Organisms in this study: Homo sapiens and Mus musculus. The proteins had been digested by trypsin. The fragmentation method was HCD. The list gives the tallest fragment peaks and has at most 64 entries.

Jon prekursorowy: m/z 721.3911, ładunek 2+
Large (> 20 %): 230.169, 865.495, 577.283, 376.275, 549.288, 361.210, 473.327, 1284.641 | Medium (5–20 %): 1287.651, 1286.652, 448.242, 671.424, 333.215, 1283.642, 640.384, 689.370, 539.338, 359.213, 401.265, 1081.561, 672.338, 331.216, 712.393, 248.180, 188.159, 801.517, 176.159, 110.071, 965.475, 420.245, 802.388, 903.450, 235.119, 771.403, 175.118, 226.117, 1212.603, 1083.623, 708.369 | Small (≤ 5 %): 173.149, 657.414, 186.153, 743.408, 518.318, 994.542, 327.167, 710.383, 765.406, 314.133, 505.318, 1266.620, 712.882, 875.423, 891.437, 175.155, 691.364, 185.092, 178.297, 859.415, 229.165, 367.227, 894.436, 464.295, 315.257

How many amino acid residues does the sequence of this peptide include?
It has 8 residues.

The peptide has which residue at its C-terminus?
Lysine, i.e. K.

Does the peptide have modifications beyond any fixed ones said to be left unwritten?
Yes, it has a TMT 6/10/11-plex tag on the N-terminus and a TMT 6/10/11-plex tag on K8.

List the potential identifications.
(tmt)-MSEPQTYK(tmt)
Confidence: almost certain

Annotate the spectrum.
230.169 cleaved tag | 314.133 SEP internal | 327.167 PQT internal | 333.215 a1 | 361.210 b1 | 376.275 y1 | 420.245 a2 | 448.242 b2 | 539.338 y2 | 549.288 a3 | 577.283 b3 | 640.384 y3 | 712.882 prec-NH3++ | 802.388 b5 | 865.495 y5 | 903.450 b6 | 994.542 y6 | 1081.561 y7

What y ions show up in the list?
y1, y2, y3, y5, y6 and y7.